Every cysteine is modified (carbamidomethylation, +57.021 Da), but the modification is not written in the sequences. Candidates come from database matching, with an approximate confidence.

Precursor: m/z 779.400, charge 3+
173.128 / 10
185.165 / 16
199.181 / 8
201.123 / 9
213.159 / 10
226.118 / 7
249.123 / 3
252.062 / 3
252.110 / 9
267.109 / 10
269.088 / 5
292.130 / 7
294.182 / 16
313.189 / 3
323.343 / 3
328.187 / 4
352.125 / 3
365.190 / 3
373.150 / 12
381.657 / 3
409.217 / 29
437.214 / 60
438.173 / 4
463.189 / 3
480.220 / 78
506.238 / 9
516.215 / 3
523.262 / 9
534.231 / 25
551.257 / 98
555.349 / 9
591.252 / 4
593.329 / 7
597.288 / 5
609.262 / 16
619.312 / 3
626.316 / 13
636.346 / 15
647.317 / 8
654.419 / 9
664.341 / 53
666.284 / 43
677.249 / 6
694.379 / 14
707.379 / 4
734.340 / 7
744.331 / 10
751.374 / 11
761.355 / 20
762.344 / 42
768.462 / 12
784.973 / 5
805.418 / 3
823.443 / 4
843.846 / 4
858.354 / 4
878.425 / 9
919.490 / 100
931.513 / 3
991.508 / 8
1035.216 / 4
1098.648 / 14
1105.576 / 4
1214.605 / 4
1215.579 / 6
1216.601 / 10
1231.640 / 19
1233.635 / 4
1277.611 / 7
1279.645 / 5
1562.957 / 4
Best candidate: KVLDVVNYQGDWPQTAIDFK
Confidence: confident, 99%
Runners-up: none found
Modifications: none; Formula: C108H162N26O32; Intensity explained: 23%; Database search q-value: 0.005; Neutral mass: 2335.178 Da; Peptide ends: one end was not made by the enzyme; Residues whose order the peaks leave open: K1-V5, Y8-Q9, G10-D11, P13-Q14, A16-D18, F19-K20
Fragment matches:
294.182  y2+
313.189  int(VVN)
328.187  int(VLD)
555.349  b5+
593.329  y5+
626.316  int(PQTAID)
654.419  b6+
694.379  y6+
768.462  b7+
805.418  y7-NH3+
919.490  y8+
1105.576  y9+
1214.605  b11-NH3+
1231.640  b11+
1277.611  y11+

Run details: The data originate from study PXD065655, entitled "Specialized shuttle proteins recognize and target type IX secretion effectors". Sample species: Flavobacterium johnsoniae. Sample details: strain: CJ1827 (streptomycin-resistant derivative of ATCC 17061); material: cell lysate; medium: Casitone Yeast Extract (CYE); extract: anti-GFP co-immunoprecipitation after DSSO cross-linking. The proteins had been digested by trypsin. Instrument of acquisition: Q Exactive Plus. Fragment peaks have been charge-reduced to 1+ wherever their charge could be determined.